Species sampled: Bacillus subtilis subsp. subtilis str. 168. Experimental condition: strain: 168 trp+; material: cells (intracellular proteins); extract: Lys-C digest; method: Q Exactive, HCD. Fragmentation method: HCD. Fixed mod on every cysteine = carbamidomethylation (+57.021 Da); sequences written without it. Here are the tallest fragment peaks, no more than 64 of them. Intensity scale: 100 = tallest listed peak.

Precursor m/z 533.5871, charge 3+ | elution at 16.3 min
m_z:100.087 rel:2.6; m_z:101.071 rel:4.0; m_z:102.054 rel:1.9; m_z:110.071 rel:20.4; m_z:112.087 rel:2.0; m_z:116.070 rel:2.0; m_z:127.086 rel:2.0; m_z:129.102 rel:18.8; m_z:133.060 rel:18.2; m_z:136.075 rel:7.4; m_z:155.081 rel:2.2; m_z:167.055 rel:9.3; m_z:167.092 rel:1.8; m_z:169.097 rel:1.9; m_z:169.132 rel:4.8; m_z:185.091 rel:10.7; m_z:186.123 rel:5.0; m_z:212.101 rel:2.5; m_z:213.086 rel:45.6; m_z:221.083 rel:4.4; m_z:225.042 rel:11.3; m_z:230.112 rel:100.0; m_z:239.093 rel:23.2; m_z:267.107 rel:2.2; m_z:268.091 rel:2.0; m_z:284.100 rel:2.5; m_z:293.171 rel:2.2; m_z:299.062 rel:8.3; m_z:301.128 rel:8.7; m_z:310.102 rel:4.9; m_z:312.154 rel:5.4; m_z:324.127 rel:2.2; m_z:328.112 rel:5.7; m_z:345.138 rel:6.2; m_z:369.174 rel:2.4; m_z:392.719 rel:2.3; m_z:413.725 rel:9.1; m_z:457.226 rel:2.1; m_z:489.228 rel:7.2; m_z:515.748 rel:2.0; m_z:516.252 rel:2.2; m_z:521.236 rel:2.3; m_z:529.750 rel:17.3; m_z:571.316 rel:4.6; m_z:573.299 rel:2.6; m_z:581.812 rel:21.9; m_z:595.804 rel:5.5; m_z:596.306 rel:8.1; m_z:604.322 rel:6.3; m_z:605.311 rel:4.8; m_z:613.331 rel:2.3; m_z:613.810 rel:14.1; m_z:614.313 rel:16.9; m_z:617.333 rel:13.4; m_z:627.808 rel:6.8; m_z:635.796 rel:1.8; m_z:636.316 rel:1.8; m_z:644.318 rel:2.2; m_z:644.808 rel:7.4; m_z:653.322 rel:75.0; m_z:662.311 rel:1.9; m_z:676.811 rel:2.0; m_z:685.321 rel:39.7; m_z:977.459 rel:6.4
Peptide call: YHRRPGSM(ox)GPVDPN
Confidence: almost certain, 98%
Other contenders: nothing close
Modifications: oxidation on M8
Calculated monoisotopic mass: 1597.7420 Da
Error: -1.6 ppm
Intensity explained: 48%
Cleavages seen: 7 of 13
Source protein: Large ribosomal subunit protein uL3 (rplC, P42920)
Location: 139-152
Protein's organism: Bacillus subtilis
Observed mass: 1597.739 Da
Fragment matches:
- imm(H), 110.07
- imm(R-17), 112.09
- int. PG-28, 127.09
- y1, 133.06
- imm(Y), 136.08
- int. PG, 155.08
- y2-18, 212.10
- y2-17, 213.09
- y2, 230.11
- b2, 301.13
- int. PVD, 312.15
- y3-17, 328.11
- y3, 345.14
- int. GPVD, 369.17
- b3, 457.23
- b9-17^2+, 521.24
- b9^2+, 529.75
- b4-17, 596.31
- b4, 613.33
- b11^2+, 627.81
- b12-17^2+, 676.81
- b12^2+, 685.32